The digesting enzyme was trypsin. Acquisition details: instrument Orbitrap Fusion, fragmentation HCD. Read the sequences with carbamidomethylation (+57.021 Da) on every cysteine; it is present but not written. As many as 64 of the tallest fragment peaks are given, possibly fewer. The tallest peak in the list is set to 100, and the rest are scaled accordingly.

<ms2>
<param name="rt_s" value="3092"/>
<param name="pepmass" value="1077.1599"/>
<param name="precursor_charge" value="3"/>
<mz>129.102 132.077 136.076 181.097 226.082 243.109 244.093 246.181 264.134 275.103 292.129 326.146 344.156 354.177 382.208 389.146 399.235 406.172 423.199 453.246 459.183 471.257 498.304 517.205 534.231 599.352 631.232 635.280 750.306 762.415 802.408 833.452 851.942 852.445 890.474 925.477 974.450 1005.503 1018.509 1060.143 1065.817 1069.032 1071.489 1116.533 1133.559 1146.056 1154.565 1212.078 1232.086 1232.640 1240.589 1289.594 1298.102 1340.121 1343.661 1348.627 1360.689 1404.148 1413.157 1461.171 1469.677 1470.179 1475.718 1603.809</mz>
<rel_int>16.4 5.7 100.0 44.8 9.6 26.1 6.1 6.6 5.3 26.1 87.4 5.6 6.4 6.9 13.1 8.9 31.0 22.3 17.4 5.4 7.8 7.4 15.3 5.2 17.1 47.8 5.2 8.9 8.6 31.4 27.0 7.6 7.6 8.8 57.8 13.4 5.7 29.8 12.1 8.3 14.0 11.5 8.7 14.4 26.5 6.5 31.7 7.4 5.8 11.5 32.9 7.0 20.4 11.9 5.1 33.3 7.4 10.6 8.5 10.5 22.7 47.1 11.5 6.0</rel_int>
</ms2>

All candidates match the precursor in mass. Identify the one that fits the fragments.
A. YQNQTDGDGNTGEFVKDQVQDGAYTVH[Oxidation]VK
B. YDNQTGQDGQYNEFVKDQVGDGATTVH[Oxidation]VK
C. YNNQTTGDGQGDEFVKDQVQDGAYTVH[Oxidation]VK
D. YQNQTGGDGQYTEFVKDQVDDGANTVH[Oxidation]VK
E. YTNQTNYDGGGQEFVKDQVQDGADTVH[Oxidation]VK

A, that is, YQNQTDGDGNTGEFVKDQVQDGAYTVH[Oxidation]VK.

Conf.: fairly high
Fragment ions: 129.102 y1-H2O, 136.076 Imm-Y, 243.109 internal QN, 244.093 internal DQ, 246.181 y2, 264.134 a2, 275.103 b2-NH3, 292.129 b2, 326.146 internal NQT-H2O, 344.156 internal NQT, 354.177 internal TVH[Oxidation], 382.208 y3-NH3, 389.146 b3-NH3, 399.235 y3, 406.172 b3, 453.246 internal TVH[Oxidation]V, 459.183 internal NQTD, 471.257 internal VKDQ, 498.304 y4, 517.205 b4-NH3, 534.231 b4, 599.352 y5, 635.280 b5, 750.306 b6, 762.415 y6, 802.408 y14(2+), 833.452 y7, 851.942 y15(2+), 852.445 y15(2+) M+1, 890.474 y8, 925.477 y16(2+), 1005.503 y9, 1018.509 y18(2+), 1069.032 y19(2+), 1071.489 precursor-NH3(3+), 1116.533 y10-NH3, 1133.559 y10, 1146.056 y21-NH3(2+), 1154.565 y21(2+), 1212.078 y22(2+), 1232.086 y23-NH3(2+), 1240.589 y23(2+), 1289.594 y24-NH3(2+), 1298.102 y24(2+), 1340.121 y25-NH3(2+), 1343.661 y12-NH3, 1348.627 y25(2+), 1360.689 y12, 1404.148 y26-NH3(2+), 1461.171 y27-NH3(2+), 1469.677 y27(2+), 1470.179 y27(2+) M+1, 1475.718 y13, 1603.809 y14